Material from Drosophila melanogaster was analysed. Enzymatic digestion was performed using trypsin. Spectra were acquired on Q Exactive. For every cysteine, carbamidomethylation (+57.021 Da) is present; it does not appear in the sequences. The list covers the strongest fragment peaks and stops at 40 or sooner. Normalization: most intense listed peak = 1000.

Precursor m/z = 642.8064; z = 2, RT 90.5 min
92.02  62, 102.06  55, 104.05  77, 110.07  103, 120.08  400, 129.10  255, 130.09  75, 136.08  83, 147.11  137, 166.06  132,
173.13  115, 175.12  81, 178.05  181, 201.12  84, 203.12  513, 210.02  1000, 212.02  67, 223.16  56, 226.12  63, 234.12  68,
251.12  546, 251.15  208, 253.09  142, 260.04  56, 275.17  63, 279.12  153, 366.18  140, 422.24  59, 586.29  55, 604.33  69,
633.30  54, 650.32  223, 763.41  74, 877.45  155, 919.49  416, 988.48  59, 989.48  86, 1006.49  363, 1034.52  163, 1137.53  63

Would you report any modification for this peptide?
Negative.

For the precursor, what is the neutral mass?
Taking the proton mass 1.00728 off the m/z and then multiplying by 2 gives 1283.598 Da.

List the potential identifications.
FMENINNFQK (99%)

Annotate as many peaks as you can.
147.11,y1+
275.17,y2+
422.24,y3+
650.32,y5+
763.41,y6+
877.45,y7+
1006.49,y8+
1137.53,y9+
279.12,b2+
129.10,y1-H2O+
130.09,y1-NH3+
633.30,y5-NH3+
988.48,y8-H2O+
989.48,y8-NH3+
251.12,a2+
102.06,E immonium
104.05,M immonium
120.08,F immonium

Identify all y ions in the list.
y1, y2, y3, y5, y6, y7, y8 and y9.

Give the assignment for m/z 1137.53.
That peak, m/z 1137.53, is y9+: the last 9 residues (MENINNFQK), charge 1+.

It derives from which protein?
Muscle-specific protein 20 (Mp20, P14318), residues 75 to 84.